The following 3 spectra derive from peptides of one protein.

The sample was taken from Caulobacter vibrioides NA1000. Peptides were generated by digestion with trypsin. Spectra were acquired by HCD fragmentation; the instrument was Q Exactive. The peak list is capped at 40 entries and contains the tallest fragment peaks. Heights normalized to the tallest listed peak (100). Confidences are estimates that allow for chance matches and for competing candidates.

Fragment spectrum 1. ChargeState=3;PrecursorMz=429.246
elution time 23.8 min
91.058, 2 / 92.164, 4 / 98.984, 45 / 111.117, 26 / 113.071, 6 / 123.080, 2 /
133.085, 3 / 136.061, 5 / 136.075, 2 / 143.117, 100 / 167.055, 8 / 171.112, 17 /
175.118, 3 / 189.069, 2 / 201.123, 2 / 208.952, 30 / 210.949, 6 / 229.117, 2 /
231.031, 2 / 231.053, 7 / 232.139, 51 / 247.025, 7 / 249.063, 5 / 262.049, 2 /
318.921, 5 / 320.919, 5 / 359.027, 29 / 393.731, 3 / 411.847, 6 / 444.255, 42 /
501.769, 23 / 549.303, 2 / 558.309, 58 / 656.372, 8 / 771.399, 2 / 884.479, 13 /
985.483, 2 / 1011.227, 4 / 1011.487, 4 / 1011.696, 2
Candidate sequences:
#1 GILDTGLRIDGR | very high
Peak identities: {"a2": 143.12, "b2": 171.11, "y1": 175.12, "LD-CO internal": 201.12, "LD internal": 229.12, "y2": 232.14, "y7²⁺": 393.73, "y8²⁺": 444.26, "y9²⁺": 501.77, "y10-H2O²⁺": 549.30, "y10²⁺": 558.31}

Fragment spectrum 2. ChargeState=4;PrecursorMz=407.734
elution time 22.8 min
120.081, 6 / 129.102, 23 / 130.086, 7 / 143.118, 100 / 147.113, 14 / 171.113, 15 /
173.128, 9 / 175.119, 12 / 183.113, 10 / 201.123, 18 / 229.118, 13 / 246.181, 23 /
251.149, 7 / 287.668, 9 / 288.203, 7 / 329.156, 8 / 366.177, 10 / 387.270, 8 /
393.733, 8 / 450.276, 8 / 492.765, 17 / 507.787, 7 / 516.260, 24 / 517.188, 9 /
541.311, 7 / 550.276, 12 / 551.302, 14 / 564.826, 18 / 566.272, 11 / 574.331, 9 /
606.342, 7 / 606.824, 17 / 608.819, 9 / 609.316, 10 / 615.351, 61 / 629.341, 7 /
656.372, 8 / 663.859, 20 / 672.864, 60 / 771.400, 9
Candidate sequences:
#1 GILDTGLRIDGRDVK | very high
Peak identities: {"y1-H2O": 129.10, "y1-NH3": 130.09, "a2": 143.12, "y1": 147.11, "b2": 171.11, "LD-CO internal": 201.12, "LD internal": 229.12, "y2": 246.18, "y5²⁺": 287.67, "DGR internal": 329.16, "y10²⁺": 564.83, "y5": 574.33, "y11-H2O²⁺": 606.34, "y11²⁺": 615.35, "y12-H2O²⁺": 663.86, "y12²⁺": 672.86}

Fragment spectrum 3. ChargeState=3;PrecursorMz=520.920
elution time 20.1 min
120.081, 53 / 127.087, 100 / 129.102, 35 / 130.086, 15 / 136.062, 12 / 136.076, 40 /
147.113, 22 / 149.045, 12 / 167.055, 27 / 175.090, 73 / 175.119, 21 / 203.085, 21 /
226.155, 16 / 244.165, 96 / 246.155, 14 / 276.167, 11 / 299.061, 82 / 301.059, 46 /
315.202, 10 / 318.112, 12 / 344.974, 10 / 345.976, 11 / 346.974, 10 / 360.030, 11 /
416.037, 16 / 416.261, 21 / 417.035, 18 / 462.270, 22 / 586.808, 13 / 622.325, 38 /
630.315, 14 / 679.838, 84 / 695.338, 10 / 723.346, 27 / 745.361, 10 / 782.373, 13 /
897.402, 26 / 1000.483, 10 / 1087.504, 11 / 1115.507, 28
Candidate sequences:
#1 AMDAPRADVGDFAPK | very high
Peak identities: {"imm. F": 120.08, "y1-H2O": 129.10, "y1-NH3": 130.09, "y1": 147.11, "a2": 175.09, "b2": 203.09, "y2-H2O": 226.16, "y2": 244.17, "y3": 315.20, "b3": 318.11, "y4": 462.27, "y11²⁺": 586.81, "y12²⁺": 622.33, "y13²⁺": 679.84, "y14²⁺": 745.36}

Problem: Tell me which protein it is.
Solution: Polyribonucleotide nucleotidyltransferase (pnp, B8GWZ0).

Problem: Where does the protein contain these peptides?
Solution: GILDTGLRIDGR (310-321), GILDTGLRIDGRDVK (310-324), AMDAPRADVGDFAPK (542-556).

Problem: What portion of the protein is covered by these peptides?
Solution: They cover 4% of the protein, 30 of its 712 residues.